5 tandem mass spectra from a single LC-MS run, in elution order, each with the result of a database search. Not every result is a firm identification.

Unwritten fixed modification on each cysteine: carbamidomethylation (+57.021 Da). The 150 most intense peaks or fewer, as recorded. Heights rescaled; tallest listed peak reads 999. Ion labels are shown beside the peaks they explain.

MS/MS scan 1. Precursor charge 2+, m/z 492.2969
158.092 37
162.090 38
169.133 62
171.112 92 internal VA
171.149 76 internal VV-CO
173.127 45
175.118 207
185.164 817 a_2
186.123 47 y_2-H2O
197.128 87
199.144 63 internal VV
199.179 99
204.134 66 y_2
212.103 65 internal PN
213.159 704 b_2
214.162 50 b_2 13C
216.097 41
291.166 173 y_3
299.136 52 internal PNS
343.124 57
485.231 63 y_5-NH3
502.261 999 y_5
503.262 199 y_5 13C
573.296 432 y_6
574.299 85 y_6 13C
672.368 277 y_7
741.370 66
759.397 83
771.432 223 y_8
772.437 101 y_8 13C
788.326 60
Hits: {"VLVVAPNSGK": "very high"}

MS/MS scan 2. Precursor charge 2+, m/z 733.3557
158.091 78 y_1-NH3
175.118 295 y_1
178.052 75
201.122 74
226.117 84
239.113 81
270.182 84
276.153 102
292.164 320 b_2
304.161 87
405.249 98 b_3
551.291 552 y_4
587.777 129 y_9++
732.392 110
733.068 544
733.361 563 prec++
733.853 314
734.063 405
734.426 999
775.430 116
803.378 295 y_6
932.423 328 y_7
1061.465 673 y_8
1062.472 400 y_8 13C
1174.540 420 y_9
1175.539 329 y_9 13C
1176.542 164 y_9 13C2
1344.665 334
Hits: {"YKIEEHDYNVR": "very high"}

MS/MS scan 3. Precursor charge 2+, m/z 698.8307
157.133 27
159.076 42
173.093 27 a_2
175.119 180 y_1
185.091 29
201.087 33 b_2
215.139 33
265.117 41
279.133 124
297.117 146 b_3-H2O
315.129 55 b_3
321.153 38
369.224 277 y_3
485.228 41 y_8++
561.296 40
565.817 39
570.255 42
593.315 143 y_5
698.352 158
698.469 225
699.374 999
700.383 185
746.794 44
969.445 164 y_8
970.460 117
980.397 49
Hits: {"EANINFDSHPPR": "very high"}

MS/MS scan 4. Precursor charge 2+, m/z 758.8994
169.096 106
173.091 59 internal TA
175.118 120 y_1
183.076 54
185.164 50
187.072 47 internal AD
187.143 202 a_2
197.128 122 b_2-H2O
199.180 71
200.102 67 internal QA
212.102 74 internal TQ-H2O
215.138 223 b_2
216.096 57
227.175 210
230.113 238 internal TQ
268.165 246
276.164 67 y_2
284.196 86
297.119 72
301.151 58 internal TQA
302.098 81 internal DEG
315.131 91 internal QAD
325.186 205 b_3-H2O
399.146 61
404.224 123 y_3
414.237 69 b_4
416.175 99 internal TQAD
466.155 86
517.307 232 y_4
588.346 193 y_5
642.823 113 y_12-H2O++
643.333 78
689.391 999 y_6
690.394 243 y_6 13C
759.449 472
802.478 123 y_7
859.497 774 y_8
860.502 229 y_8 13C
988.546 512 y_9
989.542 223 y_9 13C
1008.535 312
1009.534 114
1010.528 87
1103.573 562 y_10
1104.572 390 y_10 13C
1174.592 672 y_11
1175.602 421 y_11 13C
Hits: {"ITQADEGITALQTR": "very high"}

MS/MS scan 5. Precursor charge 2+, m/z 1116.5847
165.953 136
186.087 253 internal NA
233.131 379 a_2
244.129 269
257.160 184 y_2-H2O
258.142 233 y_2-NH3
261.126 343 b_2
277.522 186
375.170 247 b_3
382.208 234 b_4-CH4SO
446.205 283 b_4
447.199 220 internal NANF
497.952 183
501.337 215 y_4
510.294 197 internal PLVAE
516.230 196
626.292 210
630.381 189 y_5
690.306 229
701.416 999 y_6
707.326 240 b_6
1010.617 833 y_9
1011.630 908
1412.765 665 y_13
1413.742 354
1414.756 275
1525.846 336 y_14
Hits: {"M[Oxidation]INANFLADTDPLVAEIIQK": "moderate", "M[Oxidation]INANFLADTDPLVAELIQK": "very low"}

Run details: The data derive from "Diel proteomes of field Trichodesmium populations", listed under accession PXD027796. Sample details: organism: Trichodesmium; material: colonies of mixed morphology; setting: open ocean surface, subtropical Atlantic; extract: SDS protein extract, tryptic digest. Digestion enzyme: trypsin. Run on Q Exactive HF.